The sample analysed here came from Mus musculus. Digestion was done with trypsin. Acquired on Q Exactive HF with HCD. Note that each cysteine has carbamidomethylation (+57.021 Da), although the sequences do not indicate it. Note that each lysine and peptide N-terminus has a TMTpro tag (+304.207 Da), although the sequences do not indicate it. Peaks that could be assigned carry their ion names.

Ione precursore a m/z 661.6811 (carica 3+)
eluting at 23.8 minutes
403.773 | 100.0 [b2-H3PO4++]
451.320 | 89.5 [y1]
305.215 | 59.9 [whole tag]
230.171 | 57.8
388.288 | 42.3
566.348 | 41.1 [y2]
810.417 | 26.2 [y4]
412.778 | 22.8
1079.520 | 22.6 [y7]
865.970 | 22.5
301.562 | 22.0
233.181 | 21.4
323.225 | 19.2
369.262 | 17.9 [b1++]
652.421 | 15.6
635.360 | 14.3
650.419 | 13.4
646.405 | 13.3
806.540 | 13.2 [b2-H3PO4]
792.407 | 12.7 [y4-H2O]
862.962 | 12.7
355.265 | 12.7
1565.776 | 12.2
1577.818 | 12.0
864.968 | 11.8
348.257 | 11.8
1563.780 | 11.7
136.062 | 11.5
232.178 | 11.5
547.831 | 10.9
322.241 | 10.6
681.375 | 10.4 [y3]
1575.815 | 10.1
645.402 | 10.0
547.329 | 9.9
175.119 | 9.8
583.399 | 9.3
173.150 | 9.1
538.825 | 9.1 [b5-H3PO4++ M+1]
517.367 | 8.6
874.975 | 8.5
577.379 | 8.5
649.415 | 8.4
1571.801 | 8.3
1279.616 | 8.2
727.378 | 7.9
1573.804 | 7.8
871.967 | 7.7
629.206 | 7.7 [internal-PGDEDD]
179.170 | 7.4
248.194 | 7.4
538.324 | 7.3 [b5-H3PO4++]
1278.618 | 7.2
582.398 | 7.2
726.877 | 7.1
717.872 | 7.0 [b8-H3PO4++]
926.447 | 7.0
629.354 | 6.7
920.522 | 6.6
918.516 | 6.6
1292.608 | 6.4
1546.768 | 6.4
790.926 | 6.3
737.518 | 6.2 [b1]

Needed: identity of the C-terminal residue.
K, lysine.

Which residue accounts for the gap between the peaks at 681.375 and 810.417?
A residue mass of 129.043, that of glutamate (E), matches the observed gap of 129.042.

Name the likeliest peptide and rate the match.
KS[Phospho]PGDEDDK 0.99

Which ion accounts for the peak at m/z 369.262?
The ion observed at m/z 369.262 is b1++. It represents the first residue (K), charge 2+.

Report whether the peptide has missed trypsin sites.
1, namely after K1.

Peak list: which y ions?
y1, y2, y3, y4 and y7.

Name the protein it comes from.
Hepatoma-derived growth factor-related protein 3 (Hdgfl3, Q9JMG7), residues 160 to 168.